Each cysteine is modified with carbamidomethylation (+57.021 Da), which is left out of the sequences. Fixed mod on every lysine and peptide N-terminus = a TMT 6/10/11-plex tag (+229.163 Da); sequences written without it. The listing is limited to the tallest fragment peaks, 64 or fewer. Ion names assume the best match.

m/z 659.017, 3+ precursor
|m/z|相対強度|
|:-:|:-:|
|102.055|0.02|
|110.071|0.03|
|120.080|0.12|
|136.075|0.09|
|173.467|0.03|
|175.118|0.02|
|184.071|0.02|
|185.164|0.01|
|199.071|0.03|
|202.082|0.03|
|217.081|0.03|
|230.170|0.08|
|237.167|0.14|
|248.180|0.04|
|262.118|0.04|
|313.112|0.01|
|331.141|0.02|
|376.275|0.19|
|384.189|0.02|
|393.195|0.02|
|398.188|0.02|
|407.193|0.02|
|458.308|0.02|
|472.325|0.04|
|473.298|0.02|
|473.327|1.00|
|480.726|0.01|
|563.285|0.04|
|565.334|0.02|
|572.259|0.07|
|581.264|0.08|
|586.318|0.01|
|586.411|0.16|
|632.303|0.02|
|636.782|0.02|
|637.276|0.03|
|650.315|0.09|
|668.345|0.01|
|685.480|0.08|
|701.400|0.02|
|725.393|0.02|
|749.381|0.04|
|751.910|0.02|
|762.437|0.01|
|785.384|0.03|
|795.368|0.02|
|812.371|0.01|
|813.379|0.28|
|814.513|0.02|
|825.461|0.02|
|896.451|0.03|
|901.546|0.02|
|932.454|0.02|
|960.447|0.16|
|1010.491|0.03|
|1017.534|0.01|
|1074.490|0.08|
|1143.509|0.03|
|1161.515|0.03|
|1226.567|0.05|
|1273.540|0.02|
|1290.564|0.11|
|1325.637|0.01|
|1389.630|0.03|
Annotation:
  102.055 imm(E)
  120.080 imm(F)
  136.075 imm(Y)
  184.071 NS-H2O internal
  199.071 SE-H2O internal
  202.082 NS internal
  217.081 SE internal
  230.170 intact tag
  237.167 y2++
  262.118 FN internal
  376.275 y1
  473.327 y2
  563.285 b2
  586.318 b3-CH4SO
  586.411 y3
  632.303 b3-H2O
  650.315 b3
  685.480 y4
  749.381 b4-CH4SO
  785.384 a4
  795.368 b4-H2O
  813.379 b4
  896.451 b5-CH4SO
  901.546 y6
  932.454 a5
  960.447 b5
  1010.491 b6-CH4SO
  1074.490 b6
  1143.509 b7-H2O
  1161.515 b7
  1226.567 b8-CH4SO
  1273.540 b8-NH3
  1290.564 b8
  1325.637 b9-CH4SO
  1389.630 b9
Match: WM(+15.99)SYFNSEVLPK - 99%
Matched intensity: 82%
Backbone bonds with an ion: 10 of 11
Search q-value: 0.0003
From protein: Elongation factor 1-gamma-like protein (CTHT_0067860, G0SGX0)
Location: 96-107
Order not shown by the fragments: W1-M2

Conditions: The sample material stems from Thermochaetoides thermophila. Peptides were generated by digestion with trypsin. The instrument was Q Exactive Plus, and the fragmentation method was HCD.